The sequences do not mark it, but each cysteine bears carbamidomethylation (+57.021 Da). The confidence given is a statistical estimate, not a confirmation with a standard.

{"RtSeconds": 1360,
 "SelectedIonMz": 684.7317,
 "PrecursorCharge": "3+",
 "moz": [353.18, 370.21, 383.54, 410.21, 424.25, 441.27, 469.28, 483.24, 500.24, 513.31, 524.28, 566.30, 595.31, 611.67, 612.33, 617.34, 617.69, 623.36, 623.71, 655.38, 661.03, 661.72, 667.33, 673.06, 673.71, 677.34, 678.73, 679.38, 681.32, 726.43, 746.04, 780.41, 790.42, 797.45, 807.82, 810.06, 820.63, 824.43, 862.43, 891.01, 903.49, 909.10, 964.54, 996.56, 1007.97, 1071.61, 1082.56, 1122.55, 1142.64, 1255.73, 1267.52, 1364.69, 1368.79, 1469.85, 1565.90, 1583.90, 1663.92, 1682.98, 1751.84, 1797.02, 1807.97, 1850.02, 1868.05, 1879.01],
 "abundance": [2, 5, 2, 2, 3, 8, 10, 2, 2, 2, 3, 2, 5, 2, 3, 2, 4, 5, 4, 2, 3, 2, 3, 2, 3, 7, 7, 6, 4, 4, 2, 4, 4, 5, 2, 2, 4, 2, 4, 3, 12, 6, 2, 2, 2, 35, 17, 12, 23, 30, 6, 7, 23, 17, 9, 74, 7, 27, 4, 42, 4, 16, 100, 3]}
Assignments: 677.34 is y_6, 790.42 is y_7, 1071.61 is y_10, 1142.64 is y_11, 1255.73 is y_12, 1368.79 is y_13, 1469.85 is y_14, 1583.90 is y_15, 1682.98 is y_16, 1797.02 is y_17, 1868.05 is y_18, 623.36 is y_18+++, 370.21 is b_4, 469.28 is b_5, 797.45 is b_8, 726.43 is y_14-H2O++, 1565.90 is y_15-H2O, 1850.02 is y_18-H2O, 353.18 is b_4-NH3, 566.30 is b_6-NH3, 667.33 is b_7-NH3, 780.41 is b_8-NH3, 964.54 is b_10-NH3, 678.73 is p-H2O+++
Proposed peptides: {"AIANVNTIIAPALIGKDETK": "99%"}
Mass error: +5.2 ppm | Share of listed intensity explained: 73% | Bond coverage: 11 of 19 | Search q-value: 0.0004 | Protein match: phosphopyruvate hydratase (P43SY_002025, A0AAD5Q813) | Order not shown by the fragments: A1-I2, P11-L13, G15-K20

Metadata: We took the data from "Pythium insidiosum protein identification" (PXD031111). Source species: Pythium sp. PV So7. Sample details: strain: Pi-S; material: cell-free culture filtrate; medium: Sabouraud dextrose broth; time: 7 days; treatment: 37 °C (body temperature). The proteins had been digested by trypsin. Spectrometer: Bruker Daltonics micrOTOF series.